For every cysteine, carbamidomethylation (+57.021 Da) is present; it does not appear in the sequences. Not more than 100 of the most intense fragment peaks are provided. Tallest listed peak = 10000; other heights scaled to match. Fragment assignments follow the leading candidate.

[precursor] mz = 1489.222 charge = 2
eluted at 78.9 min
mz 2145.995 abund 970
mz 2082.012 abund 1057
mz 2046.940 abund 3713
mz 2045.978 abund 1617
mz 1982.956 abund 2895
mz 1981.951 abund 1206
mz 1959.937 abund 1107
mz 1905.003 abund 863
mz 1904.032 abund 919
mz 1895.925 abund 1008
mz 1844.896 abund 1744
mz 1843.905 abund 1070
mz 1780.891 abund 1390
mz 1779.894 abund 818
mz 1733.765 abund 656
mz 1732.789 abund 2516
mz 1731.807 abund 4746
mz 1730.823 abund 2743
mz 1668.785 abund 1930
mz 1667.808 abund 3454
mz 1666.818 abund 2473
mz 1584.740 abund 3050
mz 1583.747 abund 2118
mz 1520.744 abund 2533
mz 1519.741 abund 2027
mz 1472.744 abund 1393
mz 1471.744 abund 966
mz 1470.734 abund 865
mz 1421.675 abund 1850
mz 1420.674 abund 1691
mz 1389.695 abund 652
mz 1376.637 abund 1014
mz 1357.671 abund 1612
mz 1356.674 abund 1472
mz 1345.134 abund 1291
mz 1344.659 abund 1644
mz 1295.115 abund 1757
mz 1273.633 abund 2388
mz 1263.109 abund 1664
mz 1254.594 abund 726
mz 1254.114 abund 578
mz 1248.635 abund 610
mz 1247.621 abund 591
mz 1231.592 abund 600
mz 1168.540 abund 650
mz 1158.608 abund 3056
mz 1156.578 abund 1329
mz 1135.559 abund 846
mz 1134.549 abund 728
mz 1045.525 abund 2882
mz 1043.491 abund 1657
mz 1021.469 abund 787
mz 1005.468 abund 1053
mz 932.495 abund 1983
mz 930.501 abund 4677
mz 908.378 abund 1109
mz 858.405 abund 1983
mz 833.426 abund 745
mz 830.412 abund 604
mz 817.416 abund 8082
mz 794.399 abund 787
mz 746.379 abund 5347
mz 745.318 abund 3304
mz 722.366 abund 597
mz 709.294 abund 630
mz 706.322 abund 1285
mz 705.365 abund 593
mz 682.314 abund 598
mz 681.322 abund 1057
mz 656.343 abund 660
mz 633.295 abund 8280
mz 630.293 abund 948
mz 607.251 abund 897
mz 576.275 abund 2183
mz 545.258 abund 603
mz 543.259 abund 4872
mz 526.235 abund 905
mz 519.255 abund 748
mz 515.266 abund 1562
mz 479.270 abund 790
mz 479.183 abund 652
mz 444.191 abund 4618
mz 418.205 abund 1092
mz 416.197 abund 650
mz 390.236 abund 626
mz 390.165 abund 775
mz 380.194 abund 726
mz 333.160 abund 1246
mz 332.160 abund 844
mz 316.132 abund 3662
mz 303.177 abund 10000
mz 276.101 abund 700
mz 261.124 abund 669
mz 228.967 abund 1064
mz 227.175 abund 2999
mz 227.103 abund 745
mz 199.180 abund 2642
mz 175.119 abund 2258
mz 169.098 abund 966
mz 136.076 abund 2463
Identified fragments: 175.119 = y1 +R, 303.177 = y2 +Q, 418.205 = y3 +D, 519.255 = y4 +T, 576.275 = y5 +G, 633.295 = y6 +G, 746.379 = y7 +L, 817.416 = y8 +A, 930.501 = y9 +I, 1045.525 = y10 +D, 1158.608 = y11 +L, 1273.633 = y12 +D, 1420.674 = y13 +M(ox), 1583.747 = y14 +Y, 1730.823 = y15 +F, 1843.905 = y16 +I, 227.175 = b2 +LI, 390.236 = b3 +Y, 705.365 = b6 +PAM(ox), 833.426 = b7 +Q, 932.495 = b8 +V, 1134.549 = b10 +SD, 1247.621 = b11 +I, 1356.674 = y13-CH4SO, 1519.741 = y14-CH4SO, 1666.818 = y15-CH4SO, 1779.894 = y16-CH4SO, 1981.951 = y18-CH4SO, 199.180 = a2, 169.098 = int PA, 261.124 = int YP, 276.101 = int M(ox)Q, 316.132 = int PAM(ox), 332.160 = int YPA, 444.191 = int PAM(ox)Q, 543.259 = int PAM(ox)QV, 630.293 = int PAM(ox)QVS, 136.076 = immonium Y, 1135.559 = b10 M+1, 1248.635 = b11 M+1, 1357.671 = y13-CH4SO M+1, 1421.675 = y13 M+1, 1520.744 = y14-CH4SO M+1, 1584.740 = y14 M+1, 1667.808 = y15-CH4SO M+1, 1780.891 = y16-CH4SO M+1, 1844.896 = y16 M+1
Likeliest peptide: LIYPAM(ox)QVSDIFYM(ox)DLDIALGGTDQR
How sure: 99%
Molecular formula: C132H205N31O43S2
Bonds covered: 21 of 25
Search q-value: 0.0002
Precursor neutral mass: 2976.429 Da
Residues whose order the peaks leave open: P4-M6, S9-D10

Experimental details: Recorded for this sample: organism: Metallosphaera javensis and Candidatus Micrarchaeota ARM-1; material: whole cells; treatment: co-culture with symbiont ARM-1. Peptides were produced with trypsin as the protease. Fragment spectra were generated by HCD and measured on Orbitrap Exploris 480.